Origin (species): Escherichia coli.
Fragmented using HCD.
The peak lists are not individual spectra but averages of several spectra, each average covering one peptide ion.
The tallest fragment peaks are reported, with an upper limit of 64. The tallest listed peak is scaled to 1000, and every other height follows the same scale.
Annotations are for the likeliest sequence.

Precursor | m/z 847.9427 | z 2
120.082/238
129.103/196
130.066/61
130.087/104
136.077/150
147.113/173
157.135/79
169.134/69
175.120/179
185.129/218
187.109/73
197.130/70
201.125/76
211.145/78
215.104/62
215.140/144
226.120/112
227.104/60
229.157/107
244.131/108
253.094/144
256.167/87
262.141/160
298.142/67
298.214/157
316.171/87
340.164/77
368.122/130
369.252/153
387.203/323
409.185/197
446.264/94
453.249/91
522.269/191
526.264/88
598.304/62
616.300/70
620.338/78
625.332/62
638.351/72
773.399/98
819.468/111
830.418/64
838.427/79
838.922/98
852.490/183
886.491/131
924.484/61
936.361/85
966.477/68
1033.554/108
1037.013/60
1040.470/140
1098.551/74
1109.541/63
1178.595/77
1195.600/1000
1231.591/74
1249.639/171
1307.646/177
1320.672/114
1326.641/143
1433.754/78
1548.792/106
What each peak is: 120.082 = F immonium | 129.103 = y1-H2O+ | 130.087 = y1-NH3+ | 147.113 = y1+ | 244.131 = y2-H2O+ | 262.141 = y2+ | 387.203 = b7++ | 446.264 = y4+ | 526.264 = b5-NH3+ | 625.332 = b11++ | 773.399 = b7+ | 886.491 = b8+ | 1033.554 = b9+ | 1249.639 = b11+ | 1320.672 = b12+ | 1433.754 = b13+ | 1548.792 = b14+
Best match: SGRLEVMLFTDALDK
Probability: 99%
Other candidates: none in contention
Calculated mass: 1693.8709 Da | From protein: DNA polymerase III subunit alpha (dnaE, P10443)